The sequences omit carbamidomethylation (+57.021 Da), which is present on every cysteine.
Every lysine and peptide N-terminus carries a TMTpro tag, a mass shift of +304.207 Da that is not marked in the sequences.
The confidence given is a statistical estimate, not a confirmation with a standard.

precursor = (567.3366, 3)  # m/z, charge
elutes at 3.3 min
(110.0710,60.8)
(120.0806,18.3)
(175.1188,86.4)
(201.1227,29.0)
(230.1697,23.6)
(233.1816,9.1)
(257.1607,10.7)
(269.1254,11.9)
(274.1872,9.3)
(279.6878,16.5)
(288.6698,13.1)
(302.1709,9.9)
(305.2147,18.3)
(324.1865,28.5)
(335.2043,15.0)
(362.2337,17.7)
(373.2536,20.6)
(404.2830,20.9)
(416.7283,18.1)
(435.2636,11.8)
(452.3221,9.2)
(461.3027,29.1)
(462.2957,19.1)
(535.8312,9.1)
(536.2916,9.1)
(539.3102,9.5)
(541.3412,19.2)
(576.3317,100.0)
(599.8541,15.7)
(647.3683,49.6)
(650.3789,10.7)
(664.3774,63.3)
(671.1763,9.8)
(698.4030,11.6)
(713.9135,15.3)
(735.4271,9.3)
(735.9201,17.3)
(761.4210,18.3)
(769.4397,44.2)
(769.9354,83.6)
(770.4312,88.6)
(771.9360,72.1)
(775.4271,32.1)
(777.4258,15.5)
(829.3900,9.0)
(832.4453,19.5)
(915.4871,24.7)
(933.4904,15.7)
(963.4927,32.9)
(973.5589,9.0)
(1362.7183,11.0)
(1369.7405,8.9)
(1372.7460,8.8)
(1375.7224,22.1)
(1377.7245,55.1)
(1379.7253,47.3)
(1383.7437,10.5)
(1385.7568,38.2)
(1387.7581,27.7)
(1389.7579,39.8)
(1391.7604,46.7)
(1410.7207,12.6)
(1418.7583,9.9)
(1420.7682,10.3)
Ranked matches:
1. KGEFQEVVR (prob. 0.99)
Molecular formula: C64[13C]14H128N16[15N]4O21
Precursor error: -2.0 ppm
Matched intensity: 20%
Bonds covered: 7 of 8
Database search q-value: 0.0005
Organism: Homo sapiens
Observed mass: 1698.988 Da
Order not shown by the fragments: G2-E3
Ion assignments:
(110.0710,60.8) (?)
(120.0806,18.3) (imm F)
(175.1188,86.4) (y1+)
(201.1227,29.0) (?)
(230.1697,23.6) (?)
(233.1816,9.1) (?)
(257.1607,10.7) (y2-NH3+)
(269.1254,11.9) (?)
(274.1872,9.3) (y2+)
(279.6878,16.5) (?)
(288.6698,13.1) (?)
(302.1709,9.9) (?)
(305.2147,18.3) (intact tag)
(324.1865,28.5) (?)
(335.2043,15.0) (?)
(362.2337,17.7) (?)
(373.2536,20.6) (y3+)
(404.2830,20.9) (?)
(416.7283,18.1) (?)
(435.2636,11.8) (?)
(452.3221,9.2) (?)
(461.3027,29.1) (?)
(462.2957,19.1) (b3++)
(535.8312,9.1) (b4++)
(536.2916,9.1) (?)
(539.3102,9.5) (?)
(541.3412,19.2) (?)
(576.3317,100.0) (?)
(599.8541,15.7) (b5++)
(647.3683,49.6) (?)
(650.3789,10.7) (?)
(664.3774,63.3) (b6++)
(671.1763,9.8) (?)
(698.4030,11.6) (?)
(713.9135,15.3) (b7++)
(735.4271,9.3) (?)
(735.9201,17.3) (?)
(761.4210,18.3) (?)
(769.4397,44.2) (?)
(769.9354,83.6) (?)
(770.4312,88.6) (?)
(771.9360,72.1) (?)
(775.4271,32.1) (?)
(777.4258,15.5) (y6+)
(829.3900,9.0) (?)
(832.4453,19.5) (?)
(915.4871,24.7) (?)
(933.4904,15.7) (?)
(963.4927,32.9) (y8+)
(973.5589,9.0) (?)
(1362.7183,11.0) (?)
(1369.7405,8.9) (?)
(1372.7460,8.8) (?)
(1375.7224,22.1) (?)
(1377.7245,55.1) (?)
(1379.7253,47.3) (?)
(1383.7437,10.5) (?)
(1385.7568,38.2) (?)
(1387.7581,27.7) (?)
(1389.7579,39.8) (?)
(1391.7604,46.7) (?)
(1410.7207,12.6) (?)
(1418.7583,9.9) (?)
(1420.7682,10.3) (?)

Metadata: The sample was prepared from Homo sapiens. Urea lysis, LysC/trypsin digestion, HLB desalting, TMT labelling with a pooled internal standard per batch, high-pH reversed-phase offline fractionation, nano C18 180-min gradient, data-dependent HCD MS/MS on Orbitrap Astral. The sample: run type: fraction series; material: spinal cord tissue; extract: high-pH reversed-phase peptide fraction; fraction: 86. enzyme=trypsin. Precursors were fragmented using HCD; instrument: Orbitrap Astral.